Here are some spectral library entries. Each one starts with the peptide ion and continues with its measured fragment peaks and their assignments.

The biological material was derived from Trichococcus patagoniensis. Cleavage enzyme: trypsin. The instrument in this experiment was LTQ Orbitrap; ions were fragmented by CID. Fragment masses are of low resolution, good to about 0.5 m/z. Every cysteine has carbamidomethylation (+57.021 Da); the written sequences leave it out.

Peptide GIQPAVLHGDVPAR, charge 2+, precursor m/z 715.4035
226.1/0.022
268.1/0.022
299.0/0.040 [b3]
343.2/0.104 [y3]
366.8/0.041
376.4/0.030
381.3/0.043
436.0/0.062
441.5/0.021
442.3/0.438 [y4]
467.0/0.021
482.0/0.020
518.2/0.033
520.3/0.023
521.1/0.021
537.8/0.020
540.0/0.018
541.2/0.029
548.4/0.029 [b6-H2O]
549.2/0.024
551.3/0.019
557.6/0.043
561.3/0.036
566.2/1.000 [b6]
567.0/0.067
568.7/0.025
572.2/0.023
576.4/0.031
580.9/0.030
586.3/0.027
587.3/0.031
593.2/0.044
602.7/0.034
611.7/0.083
612.5/0.040
613.5/0.021
614.2/0.086 [y6]
616.0/0.018
617.0/0.028
619.7/0.022
621.6/0.472
622.3/0.114
630.0/0.082
634.4/0.025
641.1/0.020
642.9/0.027
644.1/0.025
651.1/0.083
658.5/0.027
661.3/0.032 [b7-H2O]
669.4/0.031
677.0/0.040
679.1/0.126
680.4/0.030
685.6/0.043
687.0/0.025
689.2/0.025
690.2/0.029
694.8/0.020
697.1/0.222
698.1/0.179
701.1/0.045
706.1/0.071
706.8/0.040
751.1/0.149 [y7]
751.7/0.070
752.3/0.038
787.1/0.027
789.4/0.033
799.1/0.035
800.2/0.020
816.2/0.088 [b8]
843.5/0.018
844.2/0.048
845.1/0.021
849.3/0.026
850.1/0.042
851.8/0.021
858.7/0.024
864.4/0.344 [y8]
865.5/0.025 [y8 iso1]
881.1/0.025
899.8/0.023
920.6/0.091
921.3/0.033
928.5/0.043
943.5/0.018
957.4/0.027
963.4/0.109 [y9]
964.5/0.030 [y9 iso1]
988.2/0.503 [b10]
989.1/0.041 [b10 iso1]
992.6/0.026
1034.4/0.042
1047.7/0.034
1069.2/0.041
1087.3/0.286 [b11]
1088.3/0.036 [b11 iso1]
1131.4/0.567 [y11]
1132.4/0.128 [y11 iso1]
Confidence: 0.99

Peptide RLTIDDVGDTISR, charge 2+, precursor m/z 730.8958
227.1/0.021
337.1/0.026
385.9/0.020
415.3/0.030
429.2/0.033
440.6/0.019
456.4/0.022
464.1/0.024
476.2/0.445 [y4]
483.8/0.034
498.1/0.032
527.2/0.021
530.0/0.024
537.5/0.027
546.3/0.025
556.2/0.050
557.0/0.024
565.1/0.030
572.5/0.037
574.9/0.031
582.1/0.099 [b5-NH3]
583.2/0.027 [b5-NH3 iso1]
591.2/0.040 [y5]
594.4/0.026
597.6/0.028
599.4/0.709 [b5]
600.3/0.063 [b5 iso1]
613.8/0.023
617.2/0.038
629.9/0.019
631.7/0.024
634.7/0.032
642.4/0.021
651.4/0.033
673.1/0.036
677.2/0.025
684.0/0.041
686.5/0.074
688.2/0.039
691.6/0.025
695.0/0.020
697.2/0.071 [b6-NH3]
699.6/0.053
700.4/0.036
701.9/0.060
706.6/0.020
709.0/0.161
710.2/0.080
712.4/0.072
714.2/1.000 [b6]
715.5/0.185
721.3/0.074
722.0/0.322 [prec-H2O²⁺]
722.7/0.310 [prec-NH3²⁺]
747.3/0.603 [y7]
748.4/0.062 [y7 iso1]
759.6/0.025
813.6/0.029
825.3/0.029
826.2/0.025
827.0/0.023
839.0/0.025
844.3/0.087 [y8-H2O]
845.1/0.019
862.3/0.484 [y8]
863.3/0.036 [y8 iso1]
871.5/0.031
873.3/0.050
886.8/0.060
887.7/0.023
905.9/0.023
914.3/0.020
937.5/0.027
942.4/0.026
962.1/0.025
967.3/0.055 [b9-H2O]
968.2/0.068
969.3/0.029
973.8/0.039
977.4/0.039 [y9]
978.5/0.019 [y9 iso1]
985.4/0.704 [b9]
986.5/0.191 [b9 iso1]
1027.1/0.040
1069.5/0.056
1086.1/0.141
1087.4/0.055
1131.5/0.028
1171.0/0.026
1181.5/0.055 [b11-H2O]
1191.3/0.118 [y11]
1192.8/0.040
1199.0/0.023
1200.0/0.064
1258.5/0.024
1268.5/0.042 [b12-H2O]
1286.2/0.020
1286.8/0.043
1304.6/0.038 [y12]
1401.7/0.025
Confidence: 0.99

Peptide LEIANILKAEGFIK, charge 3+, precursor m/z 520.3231
193.2/0.013
197.2/0.020
215.1/0.019
232.4/0.018
243.0/0.123 [b2]
297.4/0.022 [y5²⁺]
333.3/0.158
347.3/0.062
349.3/0.123
363.3/0.260
364.1/0.014
377.6/0.027
387.4/0.014
396.4/0.018
463.3/0.021
475.4/0.029
478.1/0.029
483.6/0.011
491.9/0.012
502.1/0.036
502.9/0.027
505.2/0.060
508.4/0.021
523.2/0.017
529.1/0.023
549.8/0.042
567.2/0.029 [y10²⁺]
602.5/0.122 [y11²⁺]
603.7/0.022
611.9/0.016
617.1/0.011
648.0/0.023
649.7/0.020
658.9/1.000 [y12²⁺]
706.0/0.014
714.5/0.047 [y13-H2O²⁺]
723.0/0.053
723.6/0.095 [y13²⁺]
754.5/0.024
792.7/0.013
Confidence: 0.85

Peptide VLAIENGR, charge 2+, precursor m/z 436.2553
136.2/0.023
184.4/0.045
185.0/0.096 [a2]
212.8/0.353 [b2]
232.2/0.026
259.9/0.012
283.3/0.024
283.9/0.119 [b3]
297.2/0.016
329.6/0.018
330.2/0.017
330.9/0.023
332.6/0.015
337.6/0.023
344.5/0.012
346.4/0.089
350.2/0.040
352.5/0.011
368.2/0.011
368.9/0.083
373.5/0.017
374.1/0.053
378.7/0.011
386.0/0.011
386.8/0.035 [y7²⁺]
387.8/0.031
396.2/0.037
396.9/0.103 [b4]
401.7/0.015
411.1/0.014
412.7/0.010
415.5/0.025
417.1/0.025
418.4/0.028
419.5/0.025
420.2/0.118
421.1/0.024
421.8/0.011
423.5/0.018
424.3/0.042
426.3/0.036
427.0/0.091 [prec-H2O²⁺]
428.2/0.063
428.9/0.017
442.9/0.013
444.8/0.012
451.2/0.122
452.0/0.020
457.7/0.016
458.3/0.048
465.5/0.013
474.2/0.032
475.2/0.305 [y4]
484.1/0.019
504.3/0.012
507.9/0.010
523.2/0.070
524.9/0.484
526.1/0.048
537.8/0.011
542.6/0.015
551.9/0.015
560.4/0.229
586.6/0.011
587.8/0.016
588.4/0.195 [y5]
602.9/0.015
620.4/0.011
621.1/0.103
622.3/0.023
623.3/0.011
639.6/0.010
641.6/0.033
642.5/0.011
657.6/0.015
659.2/1.000 [y6]
692.2/0.026
738.9/0.011
772.4/0.033 [y7]
Confidence: 0.99

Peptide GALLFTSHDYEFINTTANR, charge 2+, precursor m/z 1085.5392
461.3/0.092 [y4]
489.9/0.054
562.3/0.148 [y5]
585.3/0.124 [b6-H2O]
588.1/0.065
658.5/0.053
659.5/0.075
672.1/0.092
676.4/0.637 [y6]
677.4/0.132 [y6 iso1]
784.5/0.075 [y13²⁺]
789.4/0.281 [y7]
790.6/0.106 [y7 iso1]
799.3/0.110 [a8]
808.4/0.073
809.3/0.143 [b8-H2O]
826.9/0.206
827.5/0.178 [b8]
828.4/0.067 [b8 iso1]
834.9/0.176 [y14²⁺]
835.5/0.165
880.1/0.053
891.3/0.056
899.4/0.124 [y15-H2O²⁺]
900.0/0.134
908.7/0.678 [y15²⁺]
919.4/0.071 [y8-NH3]
924.4/0.054 [b9-H2O]
936.4/0.606 [y8]
937.5/0.240 [y8 iso1]
942.3/0.691 [b9]
943.4/0.150 [b9 iso1]
947.1/0.058
956.2/0.149
956.9/0.057
964.9/0.463 [y16²⁺]
965.6/0.233
1012.4/0.071 [y17-H2O²⁺]
1021.4/0.237 [y17²⁺]
1022.1/0.131
1045.3/0.110
1046.1/0.095
1054.2/0.068
1054.9/0.149
1058.1/0.058
1059.1/0.170
1063.3/0.155
1063.9/0.124
1065.5/0.300 [y9]
1066.6/0.140 [y9 iso1]
1067.3/0.161
1068.2/0.822
1069.5/0.061
1076.5/0.232 [prec-H2O²⁺]
1077.1/0.207
1105.3/0.238
1106.3/0.078
1216.4/0.075 [b11-H2O]
1228.5/0.900 [y10]
1229.5/0.305 [y10 iso1]
1234.5/0.690 [b11]
1235.5/0.250 [b11 iso1]
1325.4/0.062 [y11-H2O]
1326.5/0.109 [y11-NH3]
1343.6/0.943 [y11]
1344.5/0.509 [y11 iso1]
1345.5/0.055
1363.5/0.066 [b12-H2O]
1381.5/0.375 [b12]
1382.4/0.250 [b12 iso1]
1458.6/0.073
1463.6/0.099 [y12-NH3]
1464.7/0.060 [y12-NH3 iso1]
1476.2/0.066
1477.5/0.054
1480.6/1.000 [y12]
1481.6/0.540 [y12 iso1]
1493.9/0.073
1494.6/0.754 [b13]
1495.6/0.427 [b13 iso1]
1549.6/0.164 [y13-H2O]
1550.5/0.132 [y13-H2O iso1]
1566.9/0.106
1567.6/0.858 [y13]
1568.7/0.544 [y13 iso1]
1608.5/0.211
1609.5/0.133
1650.6/0.069 [y14-H2O]
1651.4/0.066 [y14-H2O iso1]
1668.5/0.722
1669.6/0.514
1691.6/0.089
1709.6/0.159
1710.7/0.103
1815.8/0.475 [y15]
1816.8/0.197 [y15 iso1]
1881.8/0.070 [b17]
1995.7/0.105
1996.5/0.069
1997.4/0.057
Confidence: 0.99